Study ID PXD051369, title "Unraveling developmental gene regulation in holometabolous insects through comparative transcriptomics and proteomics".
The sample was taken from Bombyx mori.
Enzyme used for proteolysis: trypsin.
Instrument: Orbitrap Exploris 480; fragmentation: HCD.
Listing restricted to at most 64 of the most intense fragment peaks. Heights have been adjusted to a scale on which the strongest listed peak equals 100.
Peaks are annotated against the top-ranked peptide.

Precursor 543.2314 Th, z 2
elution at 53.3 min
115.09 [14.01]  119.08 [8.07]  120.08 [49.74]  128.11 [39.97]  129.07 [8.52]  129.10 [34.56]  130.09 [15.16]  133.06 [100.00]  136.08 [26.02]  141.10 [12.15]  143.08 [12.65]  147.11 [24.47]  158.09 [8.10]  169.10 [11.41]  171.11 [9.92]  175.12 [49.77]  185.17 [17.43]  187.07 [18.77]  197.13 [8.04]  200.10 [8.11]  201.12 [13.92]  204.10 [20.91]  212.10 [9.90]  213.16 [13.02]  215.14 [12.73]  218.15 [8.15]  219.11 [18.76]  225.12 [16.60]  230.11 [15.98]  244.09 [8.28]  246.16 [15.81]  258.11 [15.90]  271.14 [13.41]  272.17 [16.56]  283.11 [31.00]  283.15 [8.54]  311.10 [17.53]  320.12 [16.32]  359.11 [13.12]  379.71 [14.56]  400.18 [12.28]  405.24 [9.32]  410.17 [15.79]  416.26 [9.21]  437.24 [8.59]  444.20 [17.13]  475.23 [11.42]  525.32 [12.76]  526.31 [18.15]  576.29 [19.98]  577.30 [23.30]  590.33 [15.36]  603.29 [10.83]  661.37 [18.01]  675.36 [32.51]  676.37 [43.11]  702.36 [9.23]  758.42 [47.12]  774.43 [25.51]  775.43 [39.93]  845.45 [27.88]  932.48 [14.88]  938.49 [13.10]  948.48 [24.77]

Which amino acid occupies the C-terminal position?
Asparagine, i.e. N.

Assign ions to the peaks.
115.09 (a2) | 120.08 (immonium F) | 133.06 (y1) | 136.08 (immonium Y) | 143.08 (b2) | 187.07 (y2-NH3) | 204.10 (y2) | 244.09 (internal GDA) | 271.14 (b3) | 320.12 (internal FGD) | 400.18 (b4)

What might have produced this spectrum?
{"AAQEYFGDAN": 0.95}

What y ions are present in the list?
y1 and y2.

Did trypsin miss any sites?
It has none.

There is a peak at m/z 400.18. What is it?
The signal at m/z 400.18 corresponds to b4, namely the first 4 residues (AAQE), charge 1+.

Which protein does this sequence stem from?
thioredoxin-dependent peroxiredoxin (692638, A0A8R2G729), residues 238 to 247.